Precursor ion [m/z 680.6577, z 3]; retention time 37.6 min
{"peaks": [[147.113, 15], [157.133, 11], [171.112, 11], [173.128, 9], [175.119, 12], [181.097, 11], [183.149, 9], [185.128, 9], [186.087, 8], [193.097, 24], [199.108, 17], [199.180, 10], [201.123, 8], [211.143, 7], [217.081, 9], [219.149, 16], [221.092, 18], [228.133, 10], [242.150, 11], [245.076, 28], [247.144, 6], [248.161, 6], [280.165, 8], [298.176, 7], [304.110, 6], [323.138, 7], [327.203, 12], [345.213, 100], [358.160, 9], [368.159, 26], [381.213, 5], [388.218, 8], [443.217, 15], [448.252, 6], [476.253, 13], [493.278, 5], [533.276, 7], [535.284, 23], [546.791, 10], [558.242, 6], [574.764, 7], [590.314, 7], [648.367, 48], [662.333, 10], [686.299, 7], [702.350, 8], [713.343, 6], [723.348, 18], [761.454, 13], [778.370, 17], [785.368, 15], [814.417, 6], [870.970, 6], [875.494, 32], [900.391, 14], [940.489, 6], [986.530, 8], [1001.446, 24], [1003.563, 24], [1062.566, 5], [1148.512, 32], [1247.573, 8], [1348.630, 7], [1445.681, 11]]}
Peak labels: {"y1": 175.119, "a2": 193.097, "b2": 221.092, "int(PTV-H2O)": 280.165, "int(PTV)": 298.176, "b3": 368.159, "y3": 443.217, "y4": 558.242, "y9 2+": 574.764, "y5": 686.299, "y12 2+": 723.348, "y13-H2O 2+": 778.370, "y6": 785.368, "y7": 900.391, "y8": 1001.446, "y9": 1148.512, "y10": 1247.573, "y11": 1348.630, "y12": 1445.681}
Best candidate: GYFVQPTVFTDVQDHMR
How sure: 99%
Elemental formula: C92H134N24O27S | Monoisotopic mass: 2038.9571 Da | Explained intensity: 32% | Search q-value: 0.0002 | Neutral mass: 2038.951 Da | Residues the ladder does not order: G1-Y2, V4-Q5, H15-M16

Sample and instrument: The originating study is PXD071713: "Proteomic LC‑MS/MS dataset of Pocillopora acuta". The sample derives from Pocillopora acuta. Recorded for this sample: material: whole larvae (pool of 10); time: planula larva. The digest was prepared with trypsin. Instrument: Q Exactive HF, HCD.